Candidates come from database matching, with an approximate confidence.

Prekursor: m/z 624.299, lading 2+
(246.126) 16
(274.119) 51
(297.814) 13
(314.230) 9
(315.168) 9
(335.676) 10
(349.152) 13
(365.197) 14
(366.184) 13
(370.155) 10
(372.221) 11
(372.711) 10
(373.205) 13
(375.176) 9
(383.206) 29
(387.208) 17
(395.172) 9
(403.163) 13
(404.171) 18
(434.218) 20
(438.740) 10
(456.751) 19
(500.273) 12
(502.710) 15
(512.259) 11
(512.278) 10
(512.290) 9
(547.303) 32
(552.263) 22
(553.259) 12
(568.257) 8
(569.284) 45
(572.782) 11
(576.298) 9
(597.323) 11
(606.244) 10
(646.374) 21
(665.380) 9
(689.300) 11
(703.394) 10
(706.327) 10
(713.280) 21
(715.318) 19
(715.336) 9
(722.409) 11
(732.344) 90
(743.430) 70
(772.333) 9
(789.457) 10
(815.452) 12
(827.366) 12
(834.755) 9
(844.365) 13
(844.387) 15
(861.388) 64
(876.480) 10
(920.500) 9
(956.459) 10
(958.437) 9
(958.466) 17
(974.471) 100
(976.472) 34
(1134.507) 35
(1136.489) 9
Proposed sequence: IC[Carbamidomethyl]LEYWNHL - very high
Mods: carbamidomethylation on C2; Formula: C58H82N14O15S; Calculated monoisotopic mass: 1246.5805 Da; Share of listed intensity explained: 45%; Bond coverage: 6 of 8; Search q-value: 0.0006; Source protein: Exportin-1 (XPO1, O14980); Cleavage: one end was not made by the enzyme; Residues whose order the peaks leave open: N7-L9
Matched peaks: y7 (974.47) | y5 (732.34) | y6 (861.39) | b2 (274.12) | y4 (569.28) | y8 (1134.51) | y3 (383.21) | y4-NH3 (552.26) | y5-NH3 (715.32) | b3 (387.21) | a2 (246.13) | y3-NH3 (366.18) | internal-C[Carbamidomethyl]LE (403.16) | y6-NH3 (844.37) | y7-H2O (956.46)

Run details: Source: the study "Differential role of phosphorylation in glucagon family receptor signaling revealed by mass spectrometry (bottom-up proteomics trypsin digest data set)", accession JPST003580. The analysed material came from Homo sapiens. The study asks which C-terminal tail residues of glucagon-family class B1 GPCRs (GCGR, GIPR, GLP-1R) become phosphorylated after agonist stimulation. In this bottom-up dataset, HEK293-derived cells transiently expressing FLAG-tagged GCGR or GIPR were stimulated for 10 min with 1 µM native peptide agonist or DMSO vehicle. In a further GCGR experiment, cells were treated with a biotinylated agonist or antagonist and the receptor was enriched on streptavidin. Receptors were immunoprecipitated or enriched and digested with trypsin for phosphopeptide quantification. The sample: strain: FreeStyle 293-F; material: cells; treatment: glucagon (1-29); dose: 1 µM; time: 10 min. Proteolytic enzyme: trypsin.